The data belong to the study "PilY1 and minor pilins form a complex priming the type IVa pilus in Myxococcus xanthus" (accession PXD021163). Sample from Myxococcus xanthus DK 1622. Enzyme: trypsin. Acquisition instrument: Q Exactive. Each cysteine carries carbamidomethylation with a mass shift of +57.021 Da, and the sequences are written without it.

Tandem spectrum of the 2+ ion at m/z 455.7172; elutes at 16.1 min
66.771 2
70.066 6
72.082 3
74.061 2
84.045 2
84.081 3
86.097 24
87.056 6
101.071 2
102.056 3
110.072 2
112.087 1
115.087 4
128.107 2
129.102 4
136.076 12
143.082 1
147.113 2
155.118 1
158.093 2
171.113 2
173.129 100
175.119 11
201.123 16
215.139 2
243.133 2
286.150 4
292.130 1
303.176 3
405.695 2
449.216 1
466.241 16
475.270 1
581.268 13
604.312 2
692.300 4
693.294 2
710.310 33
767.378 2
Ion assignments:
  175.119 y1
  303.176 y2
  466.241 y3
  581.268 y4
  710.310 y5
  201.123 b2
  158.093 y1-NH3
  286.150 y2-NH3
  449.216 y3-NH3
  692.300 y5-H2O
  173.129 a2
  215.139 internal LE-CO
  243.133 internal LE
  292.130 internal YQ
  84.045 E-H2O immonium
  86.097 L/I immonium
  101.071 Q immonium
  102.056 E immonium
  112.087 R-NH3 immonium
  136.076 Y immonium
Proposed sequence: SLEDYQR, high
Modifications: none
Calculated monoisotopic mass: 909.4192 Da
Precursor error: +0.7 ppm
Intensity explained: 84%
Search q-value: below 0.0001
Taxon: Myxococcus xanthus
Order taken from the database: S1-L2